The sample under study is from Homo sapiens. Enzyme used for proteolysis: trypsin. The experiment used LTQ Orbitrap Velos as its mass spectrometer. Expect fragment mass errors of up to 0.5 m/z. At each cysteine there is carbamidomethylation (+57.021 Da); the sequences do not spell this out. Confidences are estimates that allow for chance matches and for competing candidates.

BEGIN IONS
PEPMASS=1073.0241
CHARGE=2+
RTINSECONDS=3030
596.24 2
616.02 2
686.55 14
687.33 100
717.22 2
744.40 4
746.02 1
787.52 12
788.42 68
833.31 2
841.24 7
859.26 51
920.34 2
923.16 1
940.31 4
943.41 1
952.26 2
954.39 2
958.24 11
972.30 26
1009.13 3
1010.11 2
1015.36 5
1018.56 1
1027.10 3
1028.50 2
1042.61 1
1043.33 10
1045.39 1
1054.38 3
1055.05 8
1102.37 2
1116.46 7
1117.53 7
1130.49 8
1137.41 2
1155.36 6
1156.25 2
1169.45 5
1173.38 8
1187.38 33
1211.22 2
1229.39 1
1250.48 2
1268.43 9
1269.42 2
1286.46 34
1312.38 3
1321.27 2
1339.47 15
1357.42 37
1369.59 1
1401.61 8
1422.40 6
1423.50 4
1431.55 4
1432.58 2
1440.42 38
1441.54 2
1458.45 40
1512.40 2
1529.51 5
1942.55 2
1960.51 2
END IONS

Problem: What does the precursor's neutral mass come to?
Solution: 2144.034 Da; that is (m/z − 1.00728) times 2.

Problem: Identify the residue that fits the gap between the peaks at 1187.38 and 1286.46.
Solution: The step is 99.08; valine (V) has residue mass 99.07 and matches it.

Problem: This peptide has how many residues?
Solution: 19 residues.

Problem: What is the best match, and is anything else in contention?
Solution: QLQDMQDVGKVDAAWEPSK (confidence 99%)

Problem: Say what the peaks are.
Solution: {"717.22": "y6+", "744.40": "b6+", "788.42": "y7+", "841.24": "b7-H2O+", "859.26": "b7+", "940.31": "b8-H2O+", "952.26": "y17++", "958.24": "b8+", "1009.13": "y18++", "1015.36": "b9+", "1130.49": "y10+", "1169.45": "y11-H2O+", "1187.38": "y11+", "1268.43": "y12-H2O+", "1286.46": "y12+", "1339.47": "b12-H2O+", "1357.42": "b12+", "1401.61": "y13+", "1529.51": "y14+"}